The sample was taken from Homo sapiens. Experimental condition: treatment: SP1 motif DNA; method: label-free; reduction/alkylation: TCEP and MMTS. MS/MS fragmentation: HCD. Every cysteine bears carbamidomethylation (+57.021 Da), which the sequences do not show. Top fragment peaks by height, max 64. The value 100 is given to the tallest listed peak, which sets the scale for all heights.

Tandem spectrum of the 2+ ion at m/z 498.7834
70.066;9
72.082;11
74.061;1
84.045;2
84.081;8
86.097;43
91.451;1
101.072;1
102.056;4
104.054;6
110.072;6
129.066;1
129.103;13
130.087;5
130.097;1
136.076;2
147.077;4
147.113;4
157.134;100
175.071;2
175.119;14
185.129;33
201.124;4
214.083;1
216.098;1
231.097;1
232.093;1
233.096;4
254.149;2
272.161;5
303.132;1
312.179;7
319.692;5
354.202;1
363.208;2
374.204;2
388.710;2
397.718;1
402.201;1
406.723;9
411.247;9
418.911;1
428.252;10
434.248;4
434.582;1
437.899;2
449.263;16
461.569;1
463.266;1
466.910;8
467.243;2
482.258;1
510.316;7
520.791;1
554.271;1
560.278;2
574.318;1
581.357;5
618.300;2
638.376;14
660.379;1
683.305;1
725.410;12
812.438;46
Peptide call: AISSGAVVHR
Certainty: almost certain, 99%
Modified residues: none | Chemical formula: C42H73N15O13 | Explained intensity: 74% | From protein: Krueppel-like factor 16 (KLF16, Q9BXK1) | Species: Homo sapiens
Marked peaks: V immonium 72.08, L/I immonium 86.10, GA-CO internal 101.07, H immonium 110.07, GA internal 129.07, SS-CO internal 147.08, a2 157.13, SS internal 175.07, y1 175.12, b2 185.13, IS internal 201.12, SSG-H2O internal 214.08, SGA internal 216.10, SSG internal 232.09, b3-H2O 254.15, b3 272.16, SSGA internal 303.13, y2 312.18, y6++ 319.69, y7-H2O++ 354.20, y7++ 363.21, y8-H2O++ 397.72, y8++ 406.72, y3 411.25, y9++ 463.27, y4 510.32, y5 581.36, y6 638.38, y7 725.41, y8 812.44